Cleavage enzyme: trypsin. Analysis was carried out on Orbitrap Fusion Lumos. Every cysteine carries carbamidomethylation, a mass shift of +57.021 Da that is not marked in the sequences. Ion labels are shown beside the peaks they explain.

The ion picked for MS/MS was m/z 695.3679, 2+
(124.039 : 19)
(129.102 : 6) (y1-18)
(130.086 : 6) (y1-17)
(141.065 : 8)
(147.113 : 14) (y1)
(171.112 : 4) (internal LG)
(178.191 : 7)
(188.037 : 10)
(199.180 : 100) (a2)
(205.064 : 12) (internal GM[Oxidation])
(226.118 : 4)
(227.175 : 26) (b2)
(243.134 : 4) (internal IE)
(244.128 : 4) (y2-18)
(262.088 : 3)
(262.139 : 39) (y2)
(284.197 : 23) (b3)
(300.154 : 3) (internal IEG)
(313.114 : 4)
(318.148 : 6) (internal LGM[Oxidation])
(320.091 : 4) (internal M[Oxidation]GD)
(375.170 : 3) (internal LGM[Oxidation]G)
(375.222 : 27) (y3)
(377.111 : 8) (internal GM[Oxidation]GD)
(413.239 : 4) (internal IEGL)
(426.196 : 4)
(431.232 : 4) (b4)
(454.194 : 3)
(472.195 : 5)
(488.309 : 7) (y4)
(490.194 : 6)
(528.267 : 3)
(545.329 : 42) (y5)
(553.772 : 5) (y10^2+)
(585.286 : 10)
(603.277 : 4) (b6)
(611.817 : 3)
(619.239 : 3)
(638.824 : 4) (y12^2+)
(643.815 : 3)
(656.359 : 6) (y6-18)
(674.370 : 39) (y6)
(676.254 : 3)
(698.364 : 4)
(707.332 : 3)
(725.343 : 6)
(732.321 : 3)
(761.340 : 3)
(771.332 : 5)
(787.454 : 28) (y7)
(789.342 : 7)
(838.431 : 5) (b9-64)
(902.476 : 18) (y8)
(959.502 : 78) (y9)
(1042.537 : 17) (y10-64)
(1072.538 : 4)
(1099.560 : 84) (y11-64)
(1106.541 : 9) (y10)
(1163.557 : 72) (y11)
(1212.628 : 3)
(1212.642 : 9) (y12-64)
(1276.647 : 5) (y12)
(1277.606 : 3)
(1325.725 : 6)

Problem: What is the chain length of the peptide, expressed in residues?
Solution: Peptide length = 13 residues.

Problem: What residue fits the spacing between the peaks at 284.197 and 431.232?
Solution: Spacing 147.035 -> methionine (M) with oxidation, residue mass 147.035.

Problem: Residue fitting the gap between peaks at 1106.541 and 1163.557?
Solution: Gap of 57.016 observed, consistent with residue mass 57.021 for glycine (G).

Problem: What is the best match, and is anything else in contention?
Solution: LLGM[Oxidation]GDIEGLIDK
Posterior probability: 0.99

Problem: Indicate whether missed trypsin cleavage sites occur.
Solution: None were missed.

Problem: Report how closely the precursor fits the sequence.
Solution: A theoretical m/z of 695.3683 puts the error at -0.6 ppm.

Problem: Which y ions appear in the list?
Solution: y1, y2, y3, y4, y5, y6, y7, y8, y9, y10, y11 and y12.